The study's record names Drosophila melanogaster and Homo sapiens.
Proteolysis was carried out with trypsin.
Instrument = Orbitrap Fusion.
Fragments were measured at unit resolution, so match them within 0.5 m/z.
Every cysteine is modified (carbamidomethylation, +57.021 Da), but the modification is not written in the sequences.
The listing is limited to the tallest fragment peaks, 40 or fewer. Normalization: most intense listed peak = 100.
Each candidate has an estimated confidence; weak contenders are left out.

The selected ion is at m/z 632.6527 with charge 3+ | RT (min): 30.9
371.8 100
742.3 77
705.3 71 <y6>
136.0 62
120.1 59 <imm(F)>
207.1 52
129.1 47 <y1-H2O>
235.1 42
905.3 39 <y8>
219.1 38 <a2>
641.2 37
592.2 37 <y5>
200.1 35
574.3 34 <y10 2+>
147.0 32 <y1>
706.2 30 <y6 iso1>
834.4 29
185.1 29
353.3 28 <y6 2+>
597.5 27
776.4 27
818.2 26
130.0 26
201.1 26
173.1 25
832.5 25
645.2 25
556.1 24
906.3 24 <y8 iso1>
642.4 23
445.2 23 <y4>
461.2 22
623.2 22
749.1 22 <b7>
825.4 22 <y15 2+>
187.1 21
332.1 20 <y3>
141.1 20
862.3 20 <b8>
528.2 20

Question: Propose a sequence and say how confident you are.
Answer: VFNDSGEIESIIM[+15.9949]LGQK
Confidence: 99%
Next best: none found

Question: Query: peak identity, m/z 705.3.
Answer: m/z 705.3 is y6: the last 6 residues (IMLGQK), charge 1+.

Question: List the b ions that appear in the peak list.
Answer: b7 and b8.

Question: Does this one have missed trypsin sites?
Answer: None were missed.

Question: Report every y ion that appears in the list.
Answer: y1, y3, y4, y5, y6, y8, y10 and y15.